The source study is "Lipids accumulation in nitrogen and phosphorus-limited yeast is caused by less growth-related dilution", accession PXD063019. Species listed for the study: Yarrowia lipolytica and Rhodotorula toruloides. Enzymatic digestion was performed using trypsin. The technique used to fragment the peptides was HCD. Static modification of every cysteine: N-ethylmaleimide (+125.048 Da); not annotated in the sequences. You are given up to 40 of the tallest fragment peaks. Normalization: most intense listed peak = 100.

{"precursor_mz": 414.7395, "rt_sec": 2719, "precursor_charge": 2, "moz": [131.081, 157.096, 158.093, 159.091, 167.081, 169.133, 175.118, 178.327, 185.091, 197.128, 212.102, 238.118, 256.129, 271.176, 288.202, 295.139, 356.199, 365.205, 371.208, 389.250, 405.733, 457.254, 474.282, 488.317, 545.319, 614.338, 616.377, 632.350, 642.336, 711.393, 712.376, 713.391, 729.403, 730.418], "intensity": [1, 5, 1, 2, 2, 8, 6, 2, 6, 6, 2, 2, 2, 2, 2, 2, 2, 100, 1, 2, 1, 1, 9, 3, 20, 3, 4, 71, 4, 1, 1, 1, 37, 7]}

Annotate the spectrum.
175.118 → y1 +R
288.202 → y2 +L
474.282 → y3 +W
545.319 → y4 +A
632.350 → y5 +S
729.403 → y6 +P
365.205 → y6 2+
197.128 → b2 +VP
158.093 → y1-NH3
271.176 → y2-NH3
457.254 → y3-NH3
614.338 → y5-H2O
711.393 → y6-H2O
712.376 → y6-NH3
356.199 → y6-H2O 2+
169.133 → a2
405.733 → p-H2O 2+
157.096 → int PS-CO
167.081 → int PS-H2O
185.091 → int PS
238.118 → int PSA-H2O
256.129 → int PSA
371.208 → int AWL
159.091 → Imm-W

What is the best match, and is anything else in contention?
VPSAWLR
P(correct): 99%
Alternatives: -

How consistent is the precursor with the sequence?
Theoretical m/z = 414.7400, thus error = -1.1 ppm.

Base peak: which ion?
m/z 365.205 is assigned as y6 2+, that is, the last 6 residues (PSAWLR), charge 2+.